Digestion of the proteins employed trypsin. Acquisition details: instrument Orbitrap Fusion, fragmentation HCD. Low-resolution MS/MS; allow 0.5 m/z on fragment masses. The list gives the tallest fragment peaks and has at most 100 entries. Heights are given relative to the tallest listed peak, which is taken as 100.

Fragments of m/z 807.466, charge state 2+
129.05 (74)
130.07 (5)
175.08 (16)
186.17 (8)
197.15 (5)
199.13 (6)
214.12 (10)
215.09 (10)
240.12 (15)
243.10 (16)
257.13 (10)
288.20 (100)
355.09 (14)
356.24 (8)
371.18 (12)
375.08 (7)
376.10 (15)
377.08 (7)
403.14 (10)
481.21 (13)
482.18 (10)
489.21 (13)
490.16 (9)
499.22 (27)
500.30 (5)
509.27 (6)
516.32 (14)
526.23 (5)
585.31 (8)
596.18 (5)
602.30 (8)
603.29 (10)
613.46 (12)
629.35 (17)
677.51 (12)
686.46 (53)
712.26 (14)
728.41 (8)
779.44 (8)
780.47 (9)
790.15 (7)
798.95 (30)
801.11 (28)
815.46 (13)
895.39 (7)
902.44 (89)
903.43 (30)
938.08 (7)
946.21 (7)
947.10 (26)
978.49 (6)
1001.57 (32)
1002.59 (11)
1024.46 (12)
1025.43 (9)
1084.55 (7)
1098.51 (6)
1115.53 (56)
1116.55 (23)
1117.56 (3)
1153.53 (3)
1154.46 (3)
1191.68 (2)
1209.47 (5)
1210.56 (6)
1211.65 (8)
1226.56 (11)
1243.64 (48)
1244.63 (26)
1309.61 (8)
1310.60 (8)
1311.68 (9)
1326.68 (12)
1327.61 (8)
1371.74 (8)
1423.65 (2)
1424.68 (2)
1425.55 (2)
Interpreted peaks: 175.08 y1 +R, 288.20 y2 +L, 403.14 y3 +D, 516.32 y4 +I, 629.35 y5 +I, 728.41 y6 +V, 815.46 y7 +S, 902.44 y8 +S, 1001.57 y9 +V, 1115.53 y10 +N, 1243.64 y11 +Q, 1371.74 y12 +K, 686.46 y12++, 243.10 b2 +LE, 371.18 b3 +K, 499.22 b4 +Q, 712.26 b6 +NV, 1211.65 b11, 1326.68 b12 +D, 1226.56 y11-NH3, 677.51 y12-H2O++, 481.21 b4-H2O, 596.18 b5-NH3, 1309.61 b12-NH3, 585.31 a5, 613.46 y11-H2O++ or b5, 500.30 b4 M+1, 903.43 y8 M+1, 1002.59 y9 M+1, 1116.55 y10 M+1, 1244.63 y11 M+1, 1327.61 b12 M+1
Best candidate: LEKQNVSSVIIDLR
Estimated confidence: 0.80
Next best: LEKQNVSSIVIDLR (0.15)
The evidence is split between these peptides.